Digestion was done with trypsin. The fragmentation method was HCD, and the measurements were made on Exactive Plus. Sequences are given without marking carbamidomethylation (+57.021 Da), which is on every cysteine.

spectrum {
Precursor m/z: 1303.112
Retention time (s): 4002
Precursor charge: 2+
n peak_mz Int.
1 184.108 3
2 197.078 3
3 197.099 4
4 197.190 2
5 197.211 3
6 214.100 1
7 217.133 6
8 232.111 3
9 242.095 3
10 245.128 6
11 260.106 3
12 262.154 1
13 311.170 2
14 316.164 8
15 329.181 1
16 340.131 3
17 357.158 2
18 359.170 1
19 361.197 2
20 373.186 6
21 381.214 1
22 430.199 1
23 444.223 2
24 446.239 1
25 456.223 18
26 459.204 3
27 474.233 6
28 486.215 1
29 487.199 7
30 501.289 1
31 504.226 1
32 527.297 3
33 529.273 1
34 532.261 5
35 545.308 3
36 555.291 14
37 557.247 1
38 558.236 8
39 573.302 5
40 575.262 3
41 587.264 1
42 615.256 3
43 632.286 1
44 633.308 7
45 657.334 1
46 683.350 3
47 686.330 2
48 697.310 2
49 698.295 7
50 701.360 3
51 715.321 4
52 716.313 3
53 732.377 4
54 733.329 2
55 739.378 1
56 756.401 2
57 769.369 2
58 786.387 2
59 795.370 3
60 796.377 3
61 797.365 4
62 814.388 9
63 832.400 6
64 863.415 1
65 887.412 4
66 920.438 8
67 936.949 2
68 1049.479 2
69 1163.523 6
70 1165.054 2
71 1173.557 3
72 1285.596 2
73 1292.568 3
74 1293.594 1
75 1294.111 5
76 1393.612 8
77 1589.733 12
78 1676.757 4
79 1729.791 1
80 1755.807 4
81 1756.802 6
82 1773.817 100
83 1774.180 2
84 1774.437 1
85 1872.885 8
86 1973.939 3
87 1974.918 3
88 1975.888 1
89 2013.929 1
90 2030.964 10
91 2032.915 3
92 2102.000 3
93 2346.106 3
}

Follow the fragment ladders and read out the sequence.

Neutral precursor mass: 2604.209 Da, from m/z 1303.112 at charge 2+.

The y ladder begins at 19.018 (water plus a proton) and is read from the C-terminus:
y2 361.197: +342.179 = perhaps R + W (order unknown)
y4 532.261: +171.064 = perhaps G + N (order unknown)
y5 633.308: +101.047 = T
y6 732.377: +99.069 = V
y7 863.415: +131.038 = M
y8 920.438: +57.023 = G
y9 1049.479: +129.041 = E
y10 1163.523: +114.044 = N
y11 1292.568: +129.045 = E
y12 1393.612: +101.044 = T
y14 1589.733: +196.121 = perhaps P + V (order unknown)
y15 1676.757: +87.024 = S
y16 1773.817: +97.060 = P
y17 1872.885: +99.068 = V
y18 1973.939: +101.054 = T
y19 2030.964: +57.025 = G
y20 2102.000: +71.036 = A
y22 2346.106: +244.106 = perhaps F + P, or L/I + M, or M(+15.99) + P (order unknown)
Mass difference, last y ion to MH+: 259.11 = perhaps C(+57.02) + V, or M + Q (order unknown)

b series, N-terminal residue first, counted from a proton (1.007):
b2 260.106: +259.099 = perhaps C(+57.02) + V, or M + Q (order unknown)
b3 357.158: +97.052 = P
b4 504.226: +147.068 = F
b5 575.262: +71.036 = A
b6 632.286: +57.024 = G
b7 733.329: +101.043 = T
b8 832.400: +99.071 = V

From these steps alone: [gap 259.099]PFAGTVPS[gap 196.121]TENEGMVT[gap 171.064][gap 342.179].

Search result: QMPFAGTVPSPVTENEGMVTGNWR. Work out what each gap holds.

QM weighs 259.099, for the gap of 259.099.
PV weighs 196.121, for the gap of 196.121.
GN weighs 171.064, for the gap of 171.064.
WR weighs 342.180, for the gap of 342.179.
The peptide's calculated mass is 2604.210 Da.

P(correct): 0.99
Matched peaks:
y2: 361.197
y4: 532.261
y5: 633.308
y6: 732.377
y7: 863.415
y8: 920.438
y9: 1049.479
y10: 1163.523
y11: 1292.568
y12: 1393.612
y12^2: 697.310
y14: 1589.733
y14^2: 795.370
y15: 1676.757
y16: 1773.817
y16^2: 887.412
y17: 1872.885
y17^2: 936.949
y18: 1973.939
y19: 2030.964
y20: 2102.000
y22: 2346.106
y22^2: 1173.557
b2: 260.106
b3: 357.158
b4: 504.226
b5: 575.262
b6: 632.286
b7: 733.329
b8: 832.400
y16-H2O: 1755.807
y16-NH3: 1756.802
y19-NH3: 2013.929
y22-NH3^2: 1165.054
b2-H2O: 242.095
b3-NH3: 340.131
b4-H2O: 486.215
b4-NH3: 487.199
b5-H2O: 557.247
b5-NH3: 558.236
b6-NH3: 615.256
b7-H2O: 715.321
b8-H2O: 814.388
a2: 232.111
p-H2O^2: 1294.111
int. PF-CO: 217.133
int. PF: 245.128
int. PFA: 316.164
int. AGTV: 329.181
int. PFAG: 373.186
int. VPSP: 381.214
int. PFAGT: 474.233
int. PFAGTV: 573.302